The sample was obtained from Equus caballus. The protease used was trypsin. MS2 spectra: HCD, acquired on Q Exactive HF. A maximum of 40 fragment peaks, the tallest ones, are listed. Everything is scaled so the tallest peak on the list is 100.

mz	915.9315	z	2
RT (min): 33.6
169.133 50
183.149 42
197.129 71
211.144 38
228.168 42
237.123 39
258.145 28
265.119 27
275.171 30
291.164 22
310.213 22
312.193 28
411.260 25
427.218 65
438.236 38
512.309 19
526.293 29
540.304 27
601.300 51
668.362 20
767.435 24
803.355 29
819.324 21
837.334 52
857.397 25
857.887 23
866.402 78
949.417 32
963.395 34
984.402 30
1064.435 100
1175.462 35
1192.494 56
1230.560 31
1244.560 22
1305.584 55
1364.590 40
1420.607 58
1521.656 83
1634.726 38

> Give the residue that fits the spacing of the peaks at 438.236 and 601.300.
Spacing 163.064 -> tyrosine (Y), residue mass 163.063.

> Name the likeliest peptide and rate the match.
#1 VPLTDLQTC[+57.0215]SDYYQK | firm

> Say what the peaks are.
[(169.133, "a2"), (183.149, "int. PL-CO"), (197.129, "b2"), (211.144, "int. PL"), (258.145, "y2-NH3"), (275.171, "y2"), (310.213, "b3"), (312.193, "int. PLT"), (411.260, "b4"), (427.218, "int. PLTD"), (438.236, "y3"), (526.293, "b5"), (540.304, "int. PLTDL"), (601.300, "y4"), (668.362, "int. PLTDLQ"), (767.435, "b7"), (803.355, "y6"), (857.397, "y14-H2O 2+"), (857.887, "y14-NH3 2+"), (866.402, "y14 2+"), (963.395, "y7"), (1064.435, "y8"), (1175.462, "y9-NH3"), (1192.494, "y9"), (1230.560, "b11"), (1305.584, "y10"), (1420.607, "y11"), (1521.656, "y12"), (1634.726, "y13")]

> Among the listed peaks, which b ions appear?
b2, b3, b4, b5, b7 and b11.

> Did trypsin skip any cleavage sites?
None were missed.

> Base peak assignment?
m/z 1064.435 is assigned as y8, that is, the last 8 residues (TCSDYYQK), charge 1+.